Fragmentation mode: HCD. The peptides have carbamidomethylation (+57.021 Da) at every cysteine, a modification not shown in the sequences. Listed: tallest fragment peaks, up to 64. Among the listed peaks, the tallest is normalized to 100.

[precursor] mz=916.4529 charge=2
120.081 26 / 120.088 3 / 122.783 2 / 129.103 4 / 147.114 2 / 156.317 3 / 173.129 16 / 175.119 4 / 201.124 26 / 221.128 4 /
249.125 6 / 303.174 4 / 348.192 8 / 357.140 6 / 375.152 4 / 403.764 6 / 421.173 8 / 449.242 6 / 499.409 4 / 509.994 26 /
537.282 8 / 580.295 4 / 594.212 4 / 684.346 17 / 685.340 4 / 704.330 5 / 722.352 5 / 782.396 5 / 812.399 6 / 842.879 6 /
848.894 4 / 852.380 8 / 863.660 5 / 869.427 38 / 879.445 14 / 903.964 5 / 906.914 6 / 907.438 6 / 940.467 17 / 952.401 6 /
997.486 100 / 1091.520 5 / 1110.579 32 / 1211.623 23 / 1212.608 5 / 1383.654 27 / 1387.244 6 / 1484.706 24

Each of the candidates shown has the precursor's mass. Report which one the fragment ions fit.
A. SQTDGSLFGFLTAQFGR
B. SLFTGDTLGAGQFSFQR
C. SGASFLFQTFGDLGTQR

B. In terms of matched b and y ions, the counts are 1 for A, 15 for B and 2 for C.

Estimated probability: 0.99
Peak annotations: 120.081 = immonium F | 173.129 = a2 | 175.119 = y1 | 201.124 = b2 | 221.128 = int. FT-CO | 249.125 = int. FT | 303.174 = y2 | 348.192 = b3 | 375.152 = int. TGDT | 421.173 = int. FTGD | 449.242 = b4 | 537.282 = y4 | 684.346 = y5 | 704.330 = b7-H2O | 812.399 = y6 | 869.427 = y7 | 907.438 = precursor-H2O++ | 940.467 = y8 | 997.486 = y9 | 1110.579 = y10 | 1211.623 = y11 | 1383.654 = y13 | 1484.706 = y14